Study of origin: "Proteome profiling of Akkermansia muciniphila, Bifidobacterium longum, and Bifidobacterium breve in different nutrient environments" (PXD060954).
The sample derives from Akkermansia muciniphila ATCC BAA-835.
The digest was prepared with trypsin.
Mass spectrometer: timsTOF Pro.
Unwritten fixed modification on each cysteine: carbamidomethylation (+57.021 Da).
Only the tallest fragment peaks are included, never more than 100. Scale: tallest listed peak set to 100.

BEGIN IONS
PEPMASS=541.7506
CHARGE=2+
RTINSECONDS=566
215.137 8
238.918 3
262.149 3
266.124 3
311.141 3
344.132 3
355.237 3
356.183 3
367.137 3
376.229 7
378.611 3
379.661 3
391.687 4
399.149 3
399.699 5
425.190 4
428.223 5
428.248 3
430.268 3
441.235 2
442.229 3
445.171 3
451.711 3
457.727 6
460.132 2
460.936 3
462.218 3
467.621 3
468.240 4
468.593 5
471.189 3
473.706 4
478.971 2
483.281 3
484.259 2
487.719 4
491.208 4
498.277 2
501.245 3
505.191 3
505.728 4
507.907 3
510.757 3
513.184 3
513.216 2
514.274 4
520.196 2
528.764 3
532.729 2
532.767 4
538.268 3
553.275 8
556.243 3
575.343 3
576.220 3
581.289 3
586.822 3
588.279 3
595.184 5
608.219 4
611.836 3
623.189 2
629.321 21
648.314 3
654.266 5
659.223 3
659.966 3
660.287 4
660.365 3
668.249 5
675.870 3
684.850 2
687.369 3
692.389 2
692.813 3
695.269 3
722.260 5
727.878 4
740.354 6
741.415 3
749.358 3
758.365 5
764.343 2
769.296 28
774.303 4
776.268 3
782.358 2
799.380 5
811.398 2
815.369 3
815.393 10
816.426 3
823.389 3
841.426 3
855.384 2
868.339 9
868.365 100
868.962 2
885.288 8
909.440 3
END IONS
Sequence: TIVDNDDYK
How sure: 0.80
Annotation:
215.14: b2
442.23: internal IVDN
460.13: internal DNDD
654.27: y5
769.30: y6
868.37: y7